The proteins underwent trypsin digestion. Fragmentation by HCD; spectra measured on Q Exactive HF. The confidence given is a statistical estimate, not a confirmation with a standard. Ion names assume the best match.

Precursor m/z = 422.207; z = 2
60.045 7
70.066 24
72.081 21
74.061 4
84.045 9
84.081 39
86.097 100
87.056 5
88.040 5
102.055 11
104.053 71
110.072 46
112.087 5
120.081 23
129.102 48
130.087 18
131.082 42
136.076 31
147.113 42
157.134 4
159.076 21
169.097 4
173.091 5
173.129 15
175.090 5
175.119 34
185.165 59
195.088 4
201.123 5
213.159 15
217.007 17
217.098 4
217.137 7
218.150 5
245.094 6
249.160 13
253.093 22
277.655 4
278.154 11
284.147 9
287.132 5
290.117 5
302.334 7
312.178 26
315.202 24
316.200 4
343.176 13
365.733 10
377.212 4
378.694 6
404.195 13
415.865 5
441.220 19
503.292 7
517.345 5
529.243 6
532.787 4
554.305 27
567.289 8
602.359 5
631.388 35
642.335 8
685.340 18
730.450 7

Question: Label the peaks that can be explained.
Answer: 175.119 is y1 +R, 312.178 is y2 +H, 441.220 is y3 +E, 554.305 is y4 +L, 277.655 is y4(2+), 685.340 is y5 +M, 343.176 is y5(2+), 378.694 is y6(2+) +A, 159.076 is b2 +SA, 290.117 is b3 +M, 60.045 is a1, 131.082 is a2, 84.045 is imm. E-H2O, 86.097 is imm. L/I, 102.055 is imm. E, 104.053 is imm. M, 110.072 is imm. H, 112.087 is imm. R-NH3

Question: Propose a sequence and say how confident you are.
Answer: SAMLEHR
Match confidence: 0.90

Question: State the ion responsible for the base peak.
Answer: m/z 86.097 is due to imm. L/I, that is, the immonium ion of leucine or isoleucine.

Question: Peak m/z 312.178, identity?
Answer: Ion: y2. m/z: 312.178. Corresponds to the last 2 residues (HR), charge 1+.

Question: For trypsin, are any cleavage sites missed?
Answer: No, none.

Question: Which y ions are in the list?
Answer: y1, y2, y3, y4, y5 and y6.